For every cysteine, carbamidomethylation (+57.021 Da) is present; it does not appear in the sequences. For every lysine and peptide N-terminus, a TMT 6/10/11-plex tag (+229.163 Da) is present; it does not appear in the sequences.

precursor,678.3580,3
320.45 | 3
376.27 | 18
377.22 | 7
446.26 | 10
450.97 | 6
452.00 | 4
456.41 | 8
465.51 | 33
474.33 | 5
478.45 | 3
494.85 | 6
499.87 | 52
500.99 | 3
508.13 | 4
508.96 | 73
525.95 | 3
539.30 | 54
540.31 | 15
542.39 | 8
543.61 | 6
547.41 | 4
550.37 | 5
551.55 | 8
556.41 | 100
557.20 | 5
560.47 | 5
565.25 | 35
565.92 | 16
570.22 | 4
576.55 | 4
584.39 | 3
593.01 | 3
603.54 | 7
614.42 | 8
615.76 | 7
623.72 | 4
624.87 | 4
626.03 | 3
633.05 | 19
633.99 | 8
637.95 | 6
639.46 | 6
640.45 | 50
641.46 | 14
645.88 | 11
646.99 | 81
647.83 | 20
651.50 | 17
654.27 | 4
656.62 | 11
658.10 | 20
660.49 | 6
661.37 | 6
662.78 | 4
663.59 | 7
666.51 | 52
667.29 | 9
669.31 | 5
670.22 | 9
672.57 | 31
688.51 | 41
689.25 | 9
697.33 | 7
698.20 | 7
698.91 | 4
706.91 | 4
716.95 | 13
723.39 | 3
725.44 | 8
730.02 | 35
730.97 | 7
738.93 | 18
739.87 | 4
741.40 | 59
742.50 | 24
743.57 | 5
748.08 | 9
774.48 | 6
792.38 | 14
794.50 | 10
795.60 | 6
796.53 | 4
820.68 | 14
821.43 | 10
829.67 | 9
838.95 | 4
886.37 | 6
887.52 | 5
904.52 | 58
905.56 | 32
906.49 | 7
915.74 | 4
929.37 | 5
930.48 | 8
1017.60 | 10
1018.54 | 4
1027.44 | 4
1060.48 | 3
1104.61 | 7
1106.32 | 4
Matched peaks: 376.27 y1+ +K, 539.30 y2+ +Y, 640.45 y3+ +T, 741.40 y4+ +T, 904.52 y5+ +Y, 1017.60 y6+ +L, 1104.61 y7+ +S, 794.50 y12++, 446.26 b2+ +TD, 792.38 b6+, 929.37 b7+ +H, 465.51 b7++, 508.96 b8++ +S, 565.25 b9++ +L, 646.99 b10++ +Y, 697.33 b11++ +T, 748.08 b12++ +T, 829.67 b13++ +Y, 723.39 y4-H2O+, 456.41 b7-H2O++, 499.87 b8-H2O++, 556.41 b9-H2O++, 688.51 b11-H2O++, 738.93 b12-H2O++, 672.57 precursor-H2O+++, 540.31 y2+ iso1, 641.46 y3+ iso1, 742.50 y4+ iso1, 905.56 y5+ iso1, 1018.54 y6+ iso1
Likeliest peptide: TDSTGTHSLYTTYK [firm]
Modified residues: only the fixed ones; Elemental formula: C84[13C]8H143N19[15N]2O30; Theoretical neutral mass: 2032.0519 Da; Error: +0.1 ppm; Backbone bonds with an ion: 9 of 13; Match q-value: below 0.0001

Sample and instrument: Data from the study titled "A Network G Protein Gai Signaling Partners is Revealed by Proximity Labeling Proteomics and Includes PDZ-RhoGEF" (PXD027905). The sample derives from Homo sapiens. Cleavage enzyme: trypsin. Which instrument and fragmentation? Orbitrap Fusion and CID. Fragment tolerance: 0.5 m/z.